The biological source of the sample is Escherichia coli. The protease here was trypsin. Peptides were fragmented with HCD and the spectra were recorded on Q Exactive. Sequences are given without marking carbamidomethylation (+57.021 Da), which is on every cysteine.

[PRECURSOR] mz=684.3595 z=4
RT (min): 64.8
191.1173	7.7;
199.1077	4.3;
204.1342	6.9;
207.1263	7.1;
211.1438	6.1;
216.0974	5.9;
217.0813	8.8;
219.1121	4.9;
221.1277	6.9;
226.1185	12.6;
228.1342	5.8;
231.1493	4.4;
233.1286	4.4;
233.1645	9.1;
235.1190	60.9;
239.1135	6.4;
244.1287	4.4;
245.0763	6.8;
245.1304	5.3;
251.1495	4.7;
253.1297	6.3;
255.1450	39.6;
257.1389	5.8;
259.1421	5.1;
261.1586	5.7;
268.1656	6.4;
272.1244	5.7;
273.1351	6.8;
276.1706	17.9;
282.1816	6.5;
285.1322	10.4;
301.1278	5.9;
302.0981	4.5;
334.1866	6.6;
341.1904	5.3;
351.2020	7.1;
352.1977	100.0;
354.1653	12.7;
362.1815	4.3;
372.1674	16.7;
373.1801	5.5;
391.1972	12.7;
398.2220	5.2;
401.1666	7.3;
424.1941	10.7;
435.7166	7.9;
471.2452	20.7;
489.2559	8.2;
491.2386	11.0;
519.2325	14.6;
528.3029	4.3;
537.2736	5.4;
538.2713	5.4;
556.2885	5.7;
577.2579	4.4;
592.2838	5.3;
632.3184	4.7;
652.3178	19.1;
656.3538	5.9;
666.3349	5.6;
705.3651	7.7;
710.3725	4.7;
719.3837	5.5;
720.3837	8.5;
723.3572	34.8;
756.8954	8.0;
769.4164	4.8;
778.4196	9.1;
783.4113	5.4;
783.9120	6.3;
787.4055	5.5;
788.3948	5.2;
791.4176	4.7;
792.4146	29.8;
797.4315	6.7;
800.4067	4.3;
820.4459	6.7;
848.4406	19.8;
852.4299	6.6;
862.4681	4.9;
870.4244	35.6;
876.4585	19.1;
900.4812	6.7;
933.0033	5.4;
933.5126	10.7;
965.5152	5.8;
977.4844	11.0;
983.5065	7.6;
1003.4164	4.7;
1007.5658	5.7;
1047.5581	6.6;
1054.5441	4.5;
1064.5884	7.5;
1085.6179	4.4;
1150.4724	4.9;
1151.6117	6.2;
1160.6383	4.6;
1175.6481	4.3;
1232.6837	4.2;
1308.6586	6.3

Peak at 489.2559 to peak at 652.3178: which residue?
The separation is 163.0619, consistent with tyrosine (Y) at residue mass 163.0633.

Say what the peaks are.
191.12  int. FA-CO
211.14  int. PI
216.10  int. TGG
217.08  int. DE-CO
219.11  int. FA
226.12  int. GAP
233.16  int. LF-CO
235.12  int. HP
239.11  int. HT
244.13  int. KD
245.08  int. DE
245.13  y4++
251.15  int. IH
255.15  y2
259.14  b2-NH3
261.16  int. LF
268.17  int. GPI
273.14  int. YH-CO
276.17  b2
282.18  int. PAL
301.13  int. YH
302.10  int. DEG
334.19  y3-H2O
352.20  y3
362.18  y6++
372.17  int. AYH
391.20  b3
435.72  y7++
471.25  y4-H2O
489.26  y4
519.23  int. FAYH
577.26  b5
652.32  y5
719.38  b13-H2O++
723.36  y6
756.90  b14++
783.41  b15-H2O++
783.91  b15-H2O++ isotope
787.41  b7
792.41  b15++
870.42  y7
876.46  b17++
900.48  b8
933.00  b18++
933.51  b18++ isotope
965.52  y18-H2O++
983.51  y8
1047.56  b9
1054.54  y9
1160.64  b10

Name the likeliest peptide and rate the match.
  FKDEGPILFIHTGGAPALFAYHPHV (secure, 99%)
Likely co-fragmented peptide: FRPYVGAGINYTTFFDNGFNDHGK, 4+, precursor 685.08. Ions: y2 204.13, y3 341.19, b6 720.38, b7 791.42, b8 848.44, y9 1003.42